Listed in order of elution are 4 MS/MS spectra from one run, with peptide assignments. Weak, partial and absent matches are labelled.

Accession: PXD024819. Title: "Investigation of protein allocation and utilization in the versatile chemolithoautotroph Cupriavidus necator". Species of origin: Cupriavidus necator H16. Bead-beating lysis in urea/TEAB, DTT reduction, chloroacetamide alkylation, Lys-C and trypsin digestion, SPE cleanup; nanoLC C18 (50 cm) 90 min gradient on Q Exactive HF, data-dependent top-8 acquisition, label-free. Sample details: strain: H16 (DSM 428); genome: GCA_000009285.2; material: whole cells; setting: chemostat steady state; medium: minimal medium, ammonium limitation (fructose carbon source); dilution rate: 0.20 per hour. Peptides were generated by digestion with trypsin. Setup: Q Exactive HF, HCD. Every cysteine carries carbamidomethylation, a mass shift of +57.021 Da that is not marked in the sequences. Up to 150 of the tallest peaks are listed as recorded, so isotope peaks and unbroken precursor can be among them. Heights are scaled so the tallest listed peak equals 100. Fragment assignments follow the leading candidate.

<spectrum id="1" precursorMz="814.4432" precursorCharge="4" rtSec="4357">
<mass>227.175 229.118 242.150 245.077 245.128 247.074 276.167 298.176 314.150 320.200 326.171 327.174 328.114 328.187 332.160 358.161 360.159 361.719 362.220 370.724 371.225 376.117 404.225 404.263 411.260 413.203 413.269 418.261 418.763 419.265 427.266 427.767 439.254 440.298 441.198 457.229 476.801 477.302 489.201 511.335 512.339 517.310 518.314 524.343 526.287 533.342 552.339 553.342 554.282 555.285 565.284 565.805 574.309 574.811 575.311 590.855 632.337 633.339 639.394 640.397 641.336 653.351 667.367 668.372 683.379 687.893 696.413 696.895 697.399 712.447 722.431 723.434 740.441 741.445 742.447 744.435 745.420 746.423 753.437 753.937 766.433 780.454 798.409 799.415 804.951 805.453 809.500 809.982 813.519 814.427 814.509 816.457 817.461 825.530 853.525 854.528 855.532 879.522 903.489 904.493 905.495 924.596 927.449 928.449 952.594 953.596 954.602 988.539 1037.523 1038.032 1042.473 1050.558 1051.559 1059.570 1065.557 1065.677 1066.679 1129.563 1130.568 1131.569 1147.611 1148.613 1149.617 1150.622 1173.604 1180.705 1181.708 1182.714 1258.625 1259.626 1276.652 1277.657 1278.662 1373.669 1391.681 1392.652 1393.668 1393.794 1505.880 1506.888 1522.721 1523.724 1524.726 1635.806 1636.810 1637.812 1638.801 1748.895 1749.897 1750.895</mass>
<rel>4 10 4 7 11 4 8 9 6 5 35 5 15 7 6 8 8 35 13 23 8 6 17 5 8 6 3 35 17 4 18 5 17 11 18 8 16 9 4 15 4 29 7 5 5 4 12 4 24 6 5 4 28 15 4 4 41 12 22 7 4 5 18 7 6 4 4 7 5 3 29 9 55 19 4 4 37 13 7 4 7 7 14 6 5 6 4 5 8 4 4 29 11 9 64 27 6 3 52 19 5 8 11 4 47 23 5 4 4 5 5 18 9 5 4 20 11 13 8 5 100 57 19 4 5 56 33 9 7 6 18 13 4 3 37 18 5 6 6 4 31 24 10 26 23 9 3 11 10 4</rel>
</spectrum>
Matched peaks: 276.167 y2, 404.225 y3, 517.310 y4, 632.337 y5, 745.420 y6, 816.457 y7, 903.489 y8, 1050.558 y9, 1147.611 y10, 574.309 y10^2, 1276.652 y11, 1391.681 y12, 1522.721 y13, 1635.806 y14, 1748.895 y15, 1037.523 y18^2, 440.298 b4, 511.335 b5, 639.394 b6, 320.200 b6^2, 740.441 b7, 370.724 b7^2, 853.525 b8, 427.266 b8^2, 952.594 b9, 476.801 b9^2, 1065.677 b10, 533.342 b10^2, 1180.705 b11, 590.855 b11^2, 696.895 b13^2, 1505.880 b14, 753.437 b14^2, 809.982 b15^2, 1373.669 y12-H2O, 722.431 b7-H2O, 361.719 b7-H2O^2, 418.261 b8-H2O^2, 687.893 b13-H2O^2, 744.435 b14-H2O^2, 712.447 a7, 825.530 a8, 924.596 a9, 227.175 int(II), 229.118 int(LD), 242.150 int(IQ), 245.077 int(DE), 245.128 int(PF), 247.074 int(MD), 314.150 int(PFS-H2O), 326.171 int(LDP), 328.114 int(DPD), 328.187 int(VLD), 332.160 int(PFS), 360.159 int(LMD), 376.117 int(MDE), 439.254 int(PDII), 441.198 int(LDPD), 489.201 int(LMDE), 552.339 int(PDIIL), 683.379 int(PDIILM), 327.174 int(LDP)+i, 362.220 b7-H2O^2+i, 371.225 b7^2+i, 418.763 b8-H2O^2+i, 419.265 b8-H2O^2+2i, 427.767 b8^2+i, 477.302 b9^2+i, 512.339 b5+i, 518.314 y4+i, 553.342 int(PDIIL)+i, 574.811 y10^2+i, 575.311 y10^2+2i, 633.339 y5+i, 640.397 b6+i, 697.399 b13^2+i, 723.434 b7-H2O+i, 741.445 b7+i, 742.447 b7+2i, 746.423 y6+i, 753.937 b14^2+i, 817.461 y7+i, 854.528 b8+i, 855.532 b8+2i, 904.493 y8+i, 905.495 y8+2i, 953.596 b9+i, 954.602 b9+2i, 1038.032 y18^2+i, 1051.559 y9+i, 1066.679 b10+i, 1148.613 y10+i, 1149.617 y10+2i, 1150.622 y10+3i, 1181.708 b11+i, 1182.714 b11+2i, 1277.657 y11+i, 1278.662 y11+2i, 1506.888 b14+i, 1523.724 y13+i, 1524.726 y13+2i, 1636.810 y14+i, 1637.812 y14+2i, 1749.897 y15+i, 1750.895 y15+2i
Peptide call: RVALAQTLVLDPDIILMDEPFSALDIQTR isolated at M+1 (confidence 0.99)
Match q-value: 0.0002; Neutral mass: 3253.744 Da (M+1 peak)

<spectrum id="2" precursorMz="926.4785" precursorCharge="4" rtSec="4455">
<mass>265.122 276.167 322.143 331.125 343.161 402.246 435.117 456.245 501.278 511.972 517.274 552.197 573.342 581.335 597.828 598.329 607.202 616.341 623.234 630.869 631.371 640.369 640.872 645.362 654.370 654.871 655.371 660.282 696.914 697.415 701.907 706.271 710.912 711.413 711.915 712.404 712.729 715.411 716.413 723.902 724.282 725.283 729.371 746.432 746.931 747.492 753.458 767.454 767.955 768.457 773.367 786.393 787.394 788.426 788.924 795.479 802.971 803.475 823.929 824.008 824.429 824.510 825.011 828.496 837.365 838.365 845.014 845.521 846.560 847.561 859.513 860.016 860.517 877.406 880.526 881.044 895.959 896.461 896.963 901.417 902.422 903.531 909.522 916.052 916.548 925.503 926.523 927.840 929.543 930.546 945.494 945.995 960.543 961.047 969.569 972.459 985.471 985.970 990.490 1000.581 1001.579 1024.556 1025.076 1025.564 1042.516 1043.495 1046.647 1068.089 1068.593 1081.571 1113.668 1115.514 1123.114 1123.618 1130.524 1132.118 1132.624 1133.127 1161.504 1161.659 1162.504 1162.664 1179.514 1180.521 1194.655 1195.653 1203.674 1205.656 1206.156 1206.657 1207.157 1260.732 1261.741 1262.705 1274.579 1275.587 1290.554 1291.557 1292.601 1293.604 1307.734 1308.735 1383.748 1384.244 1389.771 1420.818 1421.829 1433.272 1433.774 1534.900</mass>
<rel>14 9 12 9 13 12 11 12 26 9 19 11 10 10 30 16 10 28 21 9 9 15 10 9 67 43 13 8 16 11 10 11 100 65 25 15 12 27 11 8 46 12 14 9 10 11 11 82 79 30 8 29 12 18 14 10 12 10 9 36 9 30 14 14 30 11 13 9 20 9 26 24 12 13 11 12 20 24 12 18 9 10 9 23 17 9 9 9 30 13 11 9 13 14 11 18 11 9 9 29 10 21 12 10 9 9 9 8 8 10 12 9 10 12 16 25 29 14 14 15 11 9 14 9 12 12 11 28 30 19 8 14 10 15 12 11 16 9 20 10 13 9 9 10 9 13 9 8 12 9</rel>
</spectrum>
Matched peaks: 265.122 y2, 322.143 y3, 552.197 y5, 623.234 y6, 724.282 y7, 837.365 y8, 1179.514 y12, 1292.601 y13, 909.522 b8, 1081.571 b10, 1194.655 b11, 597.828 b11^2, 1307.734 b12, 654.370 b12^2, 1420.818 b13, 710.912 b13^2, 767.454 b14^2, 511.972 b14^3, 859.513 b16^2, 573.342 b16^3, 960.543 b18^2, 1068.089 b20^2, 1132.118 b21^2, 1205.656 b22^2, 1383.748 b26^2, 1433.272 b27^2, 660.282 y7-CH4SO, 706.271 y7-H2O, 773.367 y8-CH4SO, 1161.504 y12-H2O, 645.362 b12-H2O^2, 701.907 b13-H2O^2, 1123.114 b21-H2O^2, 331.125 int(SDQ), 343.161 int(N(+0.98)GAV), 435.117 int(DDGM(+15.99)), 598.329 b11^2+i, 654.871 b12^2+i, 655.371 b12^2+2i, 711.413 b13^2+i, 711.915 b13^2+2i, 725.283 y7+i, 767.955 b14^2+i, 768.457 b14^2+2i, 838.365 y8+i, 860.016 b16^2+i, 860.517 b16^2+2i, 961.047 b18^2+i, 1068.593 b20^2+i, 1123.618 b21-H2O^2+i, 1132.624 b21^2+i, 1133.127 b21^2+2i, 1162.504 y12-H2O+i, 1180.521 y12+i, 1195.653 b11+i, 1206.156 b22^2+i, 1206.657 b22^2+2i, 1207.157 b22^2+3i, 1293.604 y13+i, 1308.735 b12+i, 1384.244 b26^2+i, 1421.829 b13+i, 1433.774 b27^2+i
Peptide call: RLGKPEDLDGLLLLLASDQSQFIN(+0.98)GAVITADDGM(+15.99)V isolated at M+1 (confidence 0.90)
Neutral mass: 3701.885 Da (M+1 peak)

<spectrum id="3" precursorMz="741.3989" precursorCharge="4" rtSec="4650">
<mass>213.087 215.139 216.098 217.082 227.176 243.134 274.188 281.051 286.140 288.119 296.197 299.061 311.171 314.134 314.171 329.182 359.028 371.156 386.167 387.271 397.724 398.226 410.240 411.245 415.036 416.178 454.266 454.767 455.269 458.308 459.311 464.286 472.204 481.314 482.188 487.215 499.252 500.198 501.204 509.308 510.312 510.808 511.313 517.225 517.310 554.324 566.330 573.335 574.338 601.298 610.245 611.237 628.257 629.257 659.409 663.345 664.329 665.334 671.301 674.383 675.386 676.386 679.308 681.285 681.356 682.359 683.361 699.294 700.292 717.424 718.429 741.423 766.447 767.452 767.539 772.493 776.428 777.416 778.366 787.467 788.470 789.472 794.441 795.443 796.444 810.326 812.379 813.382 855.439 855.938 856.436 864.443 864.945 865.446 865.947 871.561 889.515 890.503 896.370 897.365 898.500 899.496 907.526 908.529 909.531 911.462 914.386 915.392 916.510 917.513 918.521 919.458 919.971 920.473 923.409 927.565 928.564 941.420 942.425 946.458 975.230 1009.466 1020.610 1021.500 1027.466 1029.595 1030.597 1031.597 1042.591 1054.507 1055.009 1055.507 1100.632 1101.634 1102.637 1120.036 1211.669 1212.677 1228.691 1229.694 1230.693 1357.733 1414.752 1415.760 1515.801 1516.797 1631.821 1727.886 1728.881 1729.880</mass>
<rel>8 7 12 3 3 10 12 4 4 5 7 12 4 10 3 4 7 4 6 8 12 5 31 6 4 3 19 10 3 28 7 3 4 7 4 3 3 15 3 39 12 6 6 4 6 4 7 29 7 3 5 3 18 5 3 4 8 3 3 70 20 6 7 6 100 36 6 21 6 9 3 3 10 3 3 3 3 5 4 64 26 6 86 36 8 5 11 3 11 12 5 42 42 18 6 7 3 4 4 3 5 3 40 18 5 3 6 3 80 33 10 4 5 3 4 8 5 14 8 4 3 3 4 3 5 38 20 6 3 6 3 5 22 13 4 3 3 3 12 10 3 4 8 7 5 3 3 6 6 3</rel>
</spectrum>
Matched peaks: 274.188 y2, 387.271 y3, 458.308 y4, 573.335 y5, 674.383 y6, 787.467 y7, 916.510 y8, 1029.595 y9, 1100.632 y10, 1228.691 y11, 1357.733 y12, 1414.752 y13, 1515.801 y14, 1727.886 y16, 864.443 y16^2, 296.197 b3, 410.240 b4, 509.308 b5, 566.330 b6, 681.356 b7, 794.441 b8, 907.526 b9, 1020.610 b10, 329.182 y6-NH3^2, 898.500 y8-H2O, 1211.669 y11-NH3, 855.439 y16-H2O^2, 663.345 b7-H2O, 664.329 b7-NH3, 776.428 b8-H2O, 777.416 b8-NH3, 889.515 b9-H2O, 890.503 b9-NH3, 481.314 a5, 766.447 a8, 213.087 int(PD), 215.139 int(IT), 216.098 int(SQ), 217.082 int(DT), 227.176 int(LL), 243.134 int(LE), 286.140 int(GDL), 288.119 int(TGE), 314.134 int(PDT), 314.171 int(ALE), 371.156 int(PDTG), 386.167 int(NVGD), 416.178 int(TGEQ), 500.198 int(PDTGE), 628.257 int(PDTGEQ), 411.245 b4+i, 459.311 y4+i, 501.204 int(PDTGE)+i, 510.312 b5+i, 511.313 b5+2i, 574.338 y5+i, 629.257 int(PDTGEQ)+i, 665.334 b7-NH3+i, 675.386 y6+i, 676.386 y6+2i, 682.359 b7+i, 683.361 b7+2i, 767.452 a8+i, 788.470 y7+i, 789.472 y7+2i, 795.443 b8+i, 796.444 b8+2i, 855.938 y16-H2O^2+i, 856.436 y16-H2O^2+2i, 864.945 y16^2+i, 865.446 y16^2+2i, 865.947 y16^2+3i, 899.496 y8-H2O+i, 908.529 b9+i, 909.531 b9+2i, 917.513 y8+i, 918.521 y8+2i, 1030.597 y9+i, 1031.597 y9+2i, 1101.634 y10+i, 1102.637 y10+2i, 1212.677 y11-NH3+i, 1229.694 y11+i, 1230.693 y11+2i, 1415.760 y13+i, 1516.797 y14+i, 1728.881 y16+i, 1729.880 y16+2i
Peptide call: (+26.02)-LGVNVGDLLISQPDTGEQALEITDALVR (confidence 0.65)
Neutral mass: 2961.566 Da

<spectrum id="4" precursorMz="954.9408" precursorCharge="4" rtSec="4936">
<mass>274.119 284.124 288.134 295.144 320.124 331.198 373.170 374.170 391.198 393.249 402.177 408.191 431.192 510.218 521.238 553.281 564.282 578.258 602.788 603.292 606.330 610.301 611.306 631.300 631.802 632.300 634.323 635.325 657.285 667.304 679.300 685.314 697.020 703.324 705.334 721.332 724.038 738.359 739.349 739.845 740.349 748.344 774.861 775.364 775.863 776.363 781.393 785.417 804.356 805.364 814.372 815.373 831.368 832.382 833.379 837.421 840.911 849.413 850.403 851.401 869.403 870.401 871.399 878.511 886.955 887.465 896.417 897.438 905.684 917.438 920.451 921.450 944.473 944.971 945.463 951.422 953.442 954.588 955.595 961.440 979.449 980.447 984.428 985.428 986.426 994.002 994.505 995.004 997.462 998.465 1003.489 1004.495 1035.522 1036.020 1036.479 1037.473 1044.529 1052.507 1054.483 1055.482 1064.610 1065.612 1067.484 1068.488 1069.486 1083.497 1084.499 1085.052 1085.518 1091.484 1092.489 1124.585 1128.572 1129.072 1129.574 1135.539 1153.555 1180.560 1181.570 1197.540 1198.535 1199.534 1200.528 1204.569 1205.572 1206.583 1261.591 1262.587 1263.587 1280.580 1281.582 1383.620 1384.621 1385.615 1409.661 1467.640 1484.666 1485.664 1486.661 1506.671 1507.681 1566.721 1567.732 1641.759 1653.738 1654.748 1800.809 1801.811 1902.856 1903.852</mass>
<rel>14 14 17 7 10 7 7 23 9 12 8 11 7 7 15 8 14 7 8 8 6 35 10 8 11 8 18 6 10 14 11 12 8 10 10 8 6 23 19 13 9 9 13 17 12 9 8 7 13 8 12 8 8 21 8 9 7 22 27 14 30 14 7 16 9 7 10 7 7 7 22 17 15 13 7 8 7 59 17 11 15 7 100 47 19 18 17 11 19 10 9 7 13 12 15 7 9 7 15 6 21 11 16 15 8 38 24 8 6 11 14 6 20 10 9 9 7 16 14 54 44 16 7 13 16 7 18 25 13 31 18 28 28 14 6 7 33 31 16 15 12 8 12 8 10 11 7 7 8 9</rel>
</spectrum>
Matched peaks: 393.249 y3, 553.281 y4, 610.301 y5, 738.359 y6, 869.403 y7, 984.428 y8, 1083.497 y9, 1197.540 y10, 1383.620 y11, 1484.666 y12, 1902.856 y16, 703.324 b8, 997.462 b10, 1054.483 b11, 1280.580 b13, 1506.671 b15, 1653.738 b16, 1800.809 b17, 721.332 y6-NH3, 1467.640 y12-NH3, 1566.721 y13-NH3, 685.314 b8-H2O, 832.382 b9-H2O, 979.449 b10-H2O, 1036.479 b11-H2O, 284.124 int(GPE), 288.134 int(TW), 295.144 int(FF), 320.124 int(FDG), 373.170 int(DGVT), 374.170 int(PEF), 402.177 int(TWN), 431.192 int(FGPE), 521.238 int(PEFF), 634.323 int(PEFFI), 781.393 int(PEFFIF), 611.306 y5+i, 635.325 int(PEFFI)+i, 833.379 b9-H2O+i, 870.401 y7+i, 871.399 y7+2i, 980.447 b10-H2O+i, 985.428 y8+i, 986.426 y8+2i, 998.465 b10+i, 1055.482 b11+i, 1084.499 y9+i, 1198.535 y10+i, 1199.534 y10+2i, 1200.528 y10+3i, 1281.582 b13+i, 1384.621 y11+i, 1385.615 y11+2i, 1485.664 y12+i, 1486.661 y12+2i, 1507.681 b15+i, 1567.732 y13-NH3+i, 1654.748 b16+i, 1801.811 b17+i, 1903.852 y16+i
Peptide call: STGLGDTAFFGPEPEFFIFDGVTWNVDMQGCFVK isolated at M+1 (confidence 0.99)
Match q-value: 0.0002; Neutral mass: 3815.734 Da (M+1 peak)